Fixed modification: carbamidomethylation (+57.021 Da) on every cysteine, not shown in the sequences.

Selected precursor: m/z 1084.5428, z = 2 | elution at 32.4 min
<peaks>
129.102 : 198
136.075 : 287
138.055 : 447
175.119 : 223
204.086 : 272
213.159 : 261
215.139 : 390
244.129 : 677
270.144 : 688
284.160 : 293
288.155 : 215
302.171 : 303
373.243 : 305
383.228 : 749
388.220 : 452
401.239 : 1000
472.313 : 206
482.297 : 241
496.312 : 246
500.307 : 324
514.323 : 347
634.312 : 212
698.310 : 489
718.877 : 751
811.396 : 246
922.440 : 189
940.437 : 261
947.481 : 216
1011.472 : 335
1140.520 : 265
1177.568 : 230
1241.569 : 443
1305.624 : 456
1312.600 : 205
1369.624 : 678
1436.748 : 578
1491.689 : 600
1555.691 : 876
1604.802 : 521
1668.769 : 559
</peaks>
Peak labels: 175.119 y1, 698.310 y6, 811.396 y7, 940.437 y8, 1011.472 y9, 1140.520 y10, 1241.569 y11, 1312.600 y12, 1369.624 y13, 1555.691 y15, 1668.769 y16, 288.155 b3, 401.239 b4, 500.307 b5, 634.312 y6-64, 947.481 y9-64, 1177.568 y11-64, 1305.624 y13-64, 1491.689 y15-64, 270.144 b3-18, 383.228 b4-18, 482.297 b5-18, 373.243 a4, 472.313 a5, 213.159 internal LV, 215.139 internal TL, 284.160 internal STL-18, 302.171 internal STL
What it could be:
- VSTLVLGEGATEAEISM(+15.99)TSTR (99%)
PTMs: oxidation on M17; Chemical formula: C89H154N24O36S; Mass error: +1.5 ppm; Matched intensity: 69%; Bonds covered: 13 of 20; Protein's organism: Homo sapiens; Measured neutral mass: 2167.071 Da; Order taken from the database: V1-T3, G7-E8, S16-T20

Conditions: Sample source (organism): Homo sapiens. Experimental condition: material: urine; clinical group: healthy; extract: protein fraction (ultrafiltration retentate, digested); fraction: fraction 3-5; method: LC-MS/MS, Q Exactive. The spectra were recorded with HCD fragmentation.